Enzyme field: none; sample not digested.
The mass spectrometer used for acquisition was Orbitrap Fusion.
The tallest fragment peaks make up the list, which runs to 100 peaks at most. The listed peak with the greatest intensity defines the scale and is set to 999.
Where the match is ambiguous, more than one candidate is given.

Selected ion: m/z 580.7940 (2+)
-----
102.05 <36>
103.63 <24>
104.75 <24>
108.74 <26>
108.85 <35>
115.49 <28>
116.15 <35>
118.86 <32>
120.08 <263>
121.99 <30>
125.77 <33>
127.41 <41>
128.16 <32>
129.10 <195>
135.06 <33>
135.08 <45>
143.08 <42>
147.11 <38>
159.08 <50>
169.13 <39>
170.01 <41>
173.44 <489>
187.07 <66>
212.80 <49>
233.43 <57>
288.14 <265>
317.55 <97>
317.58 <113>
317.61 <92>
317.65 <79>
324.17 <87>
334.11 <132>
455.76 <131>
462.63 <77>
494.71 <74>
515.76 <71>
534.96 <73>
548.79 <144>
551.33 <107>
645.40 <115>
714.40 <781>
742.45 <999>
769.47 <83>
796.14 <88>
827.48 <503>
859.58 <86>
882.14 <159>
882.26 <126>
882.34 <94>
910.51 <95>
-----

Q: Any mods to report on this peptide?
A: Yes. To be listed: oxidation on M3.

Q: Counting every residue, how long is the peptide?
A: A total of 9 residues.

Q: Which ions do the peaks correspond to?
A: 551.33: y4, 714.40: y5 +Y, 827.48: y6 +L, 187.07: b2 +GE, 334.11: b3 +M[Oxidation], 910.51: y7-CH4SO, 159.08: a2, 548.79: p-CH4SO++, 102.05: imm. E, 120.08: imm. F

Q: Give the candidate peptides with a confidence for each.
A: GEM[Oxidation]LYTKRF
Estimated confidence: high
Alternatives: none

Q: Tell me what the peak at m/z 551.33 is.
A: For m/z 551.33, the assignment is y4: the last 4 residues (TKRF), charge 1+.

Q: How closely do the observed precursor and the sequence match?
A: Calc. m/z 580.7921, error +3.3 ppm.

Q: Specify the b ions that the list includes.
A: b2 and b3.